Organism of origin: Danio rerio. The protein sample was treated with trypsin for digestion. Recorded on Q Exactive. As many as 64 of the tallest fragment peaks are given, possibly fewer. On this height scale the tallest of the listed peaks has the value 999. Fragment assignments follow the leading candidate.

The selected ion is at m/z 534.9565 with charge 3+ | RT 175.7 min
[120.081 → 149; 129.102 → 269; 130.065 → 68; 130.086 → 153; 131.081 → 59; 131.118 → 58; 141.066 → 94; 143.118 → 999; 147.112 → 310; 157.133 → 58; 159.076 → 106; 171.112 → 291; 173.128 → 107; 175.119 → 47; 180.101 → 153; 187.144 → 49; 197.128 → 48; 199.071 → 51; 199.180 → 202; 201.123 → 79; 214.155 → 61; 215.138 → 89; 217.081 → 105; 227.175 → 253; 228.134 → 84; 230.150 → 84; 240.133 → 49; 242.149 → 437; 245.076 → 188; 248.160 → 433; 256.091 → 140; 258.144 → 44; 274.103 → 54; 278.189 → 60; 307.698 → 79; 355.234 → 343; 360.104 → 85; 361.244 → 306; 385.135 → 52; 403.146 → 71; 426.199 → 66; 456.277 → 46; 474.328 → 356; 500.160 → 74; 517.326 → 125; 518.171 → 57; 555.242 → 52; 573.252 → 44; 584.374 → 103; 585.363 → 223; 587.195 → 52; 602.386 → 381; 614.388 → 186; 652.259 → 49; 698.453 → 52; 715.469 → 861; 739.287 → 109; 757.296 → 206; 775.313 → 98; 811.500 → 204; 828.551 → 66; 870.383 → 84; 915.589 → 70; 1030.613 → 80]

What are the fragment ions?
147.112 -> y1 +K; 248.160 -> y2 +T; 361.244 -> y3 +L; 474.328 -> y4 +L; 602.386 -> y5 +Q; 715.469 -> y6 +L; 828.551 -> y7 +I; 915.589 -> y8 +S; 1030.613 -> y9 +D; 171.112 -> b2 +GL; 228.134 -> b3 +G; 573.252 -> b6 +TDE; 775.313 -> b8 +DS; 129.102 -> y1-H2O; 130.086 -> y1-NH3; 230.150 -> y2-H2O; 584.374 -> y5-H2O; 585.363 -> y5-NH3; 426.199 -> b5-H2O; 555.242 -> b6-H2O; 757.296 -> b8-H2O; 870.383 -> b9-H2O; 143.118 -> a2; 131.081 -> int GT-CO; 141.066 -> int GT-H2O; 159.076 -> int GT; 173.128 -> int SI-CO; 187.144 -> int LT-CO; 197.128 -> int LT-H2O; 199.071 -> int TD-H2O; 199.180 -> int IL-CO; 201.123 -> int SI; 214.155 -> int LQ-CO; 215.138 -> int LT; 217.081 -> int TD; 227.175 -> int IL; 242.149 -> int LQ; 245.076 -> int DE; 256.091 -> int GTD-H2O; 274.103 -> int GTD; 355.234 -> int ILQ; 360.104 -> int DED; 403.146 -> int GTDE

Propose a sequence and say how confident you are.
* GLGTDEDSILQLLTK 0.99

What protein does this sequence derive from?
Annexin (anxa5b, Q803A1), residues 28 to 42.